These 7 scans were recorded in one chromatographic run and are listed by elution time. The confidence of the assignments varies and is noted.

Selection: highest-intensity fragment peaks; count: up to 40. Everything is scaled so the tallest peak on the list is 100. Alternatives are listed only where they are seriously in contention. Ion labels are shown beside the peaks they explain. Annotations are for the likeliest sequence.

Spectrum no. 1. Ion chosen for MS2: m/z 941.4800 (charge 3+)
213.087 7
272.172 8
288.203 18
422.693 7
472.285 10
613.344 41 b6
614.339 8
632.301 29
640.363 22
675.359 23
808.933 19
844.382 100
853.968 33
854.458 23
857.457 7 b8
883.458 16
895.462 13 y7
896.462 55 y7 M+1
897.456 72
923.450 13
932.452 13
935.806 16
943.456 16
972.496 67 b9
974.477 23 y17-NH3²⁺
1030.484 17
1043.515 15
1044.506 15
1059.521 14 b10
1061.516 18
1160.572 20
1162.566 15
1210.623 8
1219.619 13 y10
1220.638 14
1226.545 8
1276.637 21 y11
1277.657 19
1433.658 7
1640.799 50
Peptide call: SRVVGNPFDSKTEQGPQVDETQFKK isolated at M+1 (90%)
Modifications: none | Explained intensity: 28% | Bond coverage: 7 of 24 | Protein's organism: Homo sapiens | Precursor neutral mass: 2821.418 Da (M+1 peak)

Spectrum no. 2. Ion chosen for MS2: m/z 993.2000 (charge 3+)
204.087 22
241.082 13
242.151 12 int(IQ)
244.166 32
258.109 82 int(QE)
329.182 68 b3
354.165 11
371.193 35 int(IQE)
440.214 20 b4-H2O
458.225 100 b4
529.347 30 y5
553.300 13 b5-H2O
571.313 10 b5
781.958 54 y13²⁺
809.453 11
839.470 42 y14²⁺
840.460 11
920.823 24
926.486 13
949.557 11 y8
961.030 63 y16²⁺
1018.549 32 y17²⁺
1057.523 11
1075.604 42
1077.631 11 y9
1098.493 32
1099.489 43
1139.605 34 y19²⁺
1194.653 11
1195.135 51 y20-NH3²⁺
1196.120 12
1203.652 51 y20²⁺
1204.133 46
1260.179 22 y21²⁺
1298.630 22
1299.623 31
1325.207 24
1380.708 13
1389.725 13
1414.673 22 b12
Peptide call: SIQEIQELDKDDESLRKYKEALLGR isolated at M+1 (90%)
Modifications: none | Explained intensity: 64% | Bond coverage: 11 of 24 | Protein's organism: Homo sapiens | Precursor neutral mass: 2976.578 Da (M+1 peak)

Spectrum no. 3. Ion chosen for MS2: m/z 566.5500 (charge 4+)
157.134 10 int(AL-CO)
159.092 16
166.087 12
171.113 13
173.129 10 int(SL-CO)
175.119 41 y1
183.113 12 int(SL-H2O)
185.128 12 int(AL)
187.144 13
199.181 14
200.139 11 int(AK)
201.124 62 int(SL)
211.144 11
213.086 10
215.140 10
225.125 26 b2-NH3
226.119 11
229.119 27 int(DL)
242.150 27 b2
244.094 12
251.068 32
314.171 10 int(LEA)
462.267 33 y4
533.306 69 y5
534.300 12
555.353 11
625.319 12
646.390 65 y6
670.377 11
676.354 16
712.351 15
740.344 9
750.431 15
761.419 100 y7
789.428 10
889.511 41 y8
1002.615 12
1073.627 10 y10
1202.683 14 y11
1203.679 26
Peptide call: IQSSSMDAKLEALKDLASLSR (90%)
Modifications: none | Explained intensity: 66% | Bond coverage: 9 of 20 | Protein's organism: Homo sapiens | Precursor neutral mass: 2262.171 Da

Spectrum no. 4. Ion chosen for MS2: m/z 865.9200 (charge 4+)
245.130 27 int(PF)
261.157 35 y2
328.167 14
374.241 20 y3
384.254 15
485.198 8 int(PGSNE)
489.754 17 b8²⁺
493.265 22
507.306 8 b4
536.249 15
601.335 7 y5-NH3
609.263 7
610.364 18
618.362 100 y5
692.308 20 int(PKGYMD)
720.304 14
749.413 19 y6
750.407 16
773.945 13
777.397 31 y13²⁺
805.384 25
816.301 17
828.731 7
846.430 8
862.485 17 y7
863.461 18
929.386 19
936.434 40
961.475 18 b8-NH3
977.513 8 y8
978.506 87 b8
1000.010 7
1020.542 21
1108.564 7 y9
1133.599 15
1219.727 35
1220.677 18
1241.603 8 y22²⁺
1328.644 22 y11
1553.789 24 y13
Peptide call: IKQHLENDPGSNEDTDIPKGYMDLMPFINK isolated at M+1 (75%) or IKQHLENDPGSN(+0.98)EDTDIPKGYMDLMPFINK (10%)
The 1 Da shift has two readings: isotope or deamidation.
Protein's organism: Homo sapiens | Precursor neutral mass: 3459.651 Da (M+1 peak)

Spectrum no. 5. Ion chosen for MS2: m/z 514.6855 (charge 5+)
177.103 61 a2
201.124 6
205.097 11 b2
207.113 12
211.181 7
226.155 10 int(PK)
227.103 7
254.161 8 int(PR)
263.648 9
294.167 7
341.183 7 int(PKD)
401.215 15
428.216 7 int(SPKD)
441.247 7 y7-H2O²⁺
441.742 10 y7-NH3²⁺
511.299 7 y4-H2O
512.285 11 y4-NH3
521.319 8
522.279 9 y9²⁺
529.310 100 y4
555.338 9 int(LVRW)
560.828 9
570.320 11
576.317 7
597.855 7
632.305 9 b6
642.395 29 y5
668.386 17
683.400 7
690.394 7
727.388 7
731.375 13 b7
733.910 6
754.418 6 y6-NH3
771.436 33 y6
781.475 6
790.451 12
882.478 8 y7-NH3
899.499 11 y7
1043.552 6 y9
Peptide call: GFSPKDVLVRWLQGSQELPREK (90%)
Modifications: none | Explained intensity: 69% | Bond coverage: 8 of 21 | Precursor neutral mass: 2568.391 Da

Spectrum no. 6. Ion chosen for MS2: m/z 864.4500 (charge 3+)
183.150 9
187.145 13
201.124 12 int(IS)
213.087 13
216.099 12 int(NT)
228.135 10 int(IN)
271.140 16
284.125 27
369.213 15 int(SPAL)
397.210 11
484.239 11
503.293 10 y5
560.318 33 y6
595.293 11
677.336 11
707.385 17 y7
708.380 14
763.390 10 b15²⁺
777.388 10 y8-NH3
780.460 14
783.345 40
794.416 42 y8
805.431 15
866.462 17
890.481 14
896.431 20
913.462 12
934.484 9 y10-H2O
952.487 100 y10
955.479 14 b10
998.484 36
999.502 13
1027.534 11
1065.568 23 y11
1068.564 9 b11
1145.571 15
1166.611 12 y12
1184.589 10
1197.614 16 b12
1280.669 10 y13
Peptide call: SADGSPALKQIEINTISASFGGLASR isolated at M+1 (50%) or SADGSPALKQIEIN(+0.98)TISASFGGLASR (40%)
The 1 Da shift has two readings: isotope or deamidation.
Protein's organism: Homo sapiens | Precursor neutral mass: 2590.328 Da (M+1 peak)

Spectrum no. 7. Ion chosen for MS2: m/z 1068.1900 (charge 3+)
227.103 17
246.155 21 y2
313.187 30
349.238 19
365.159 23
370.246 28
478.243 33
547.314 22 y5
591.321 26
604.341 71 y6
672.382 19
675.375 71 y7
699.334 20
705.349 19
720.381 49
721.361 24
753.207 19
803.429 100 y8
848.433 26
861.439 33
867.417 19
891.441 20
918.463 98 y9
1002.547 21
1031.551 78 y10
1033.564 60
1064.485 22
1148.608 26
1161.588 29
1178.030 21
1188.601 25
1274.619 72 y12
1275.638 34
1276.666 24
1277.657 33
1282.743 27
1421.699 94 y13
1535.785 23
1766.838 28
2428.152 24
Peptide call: IVEEANKAFEYNMQIFNELDQAGSTLAR isolated at M+1 (50%) or IVEEANKAFEYN(+0.98)MQIFNELDQAGSTLAR (20%) or IVEEAN(+0.98)KAFEYNMQIFNELDQAGSTLAR (15%) or IVEEANKAFEYNMQ(+0.98)IFNELDQAGSTLAR (10%)
Protein's organism: Homo sapiens | Precursor neutral mass: 3201.548 Da (M+1 peak)

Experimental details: Origin (species): Homo sapiens. Sample details: material: colon mucosa biopsy (sigmoid); clinical group: ulcerative colitis (non-inflamed tissue); method: nanoLC C18, Q Exactive Plus, positive DDA, label-free. Enzyme: trypsin. Note that fragmentation was by HCD.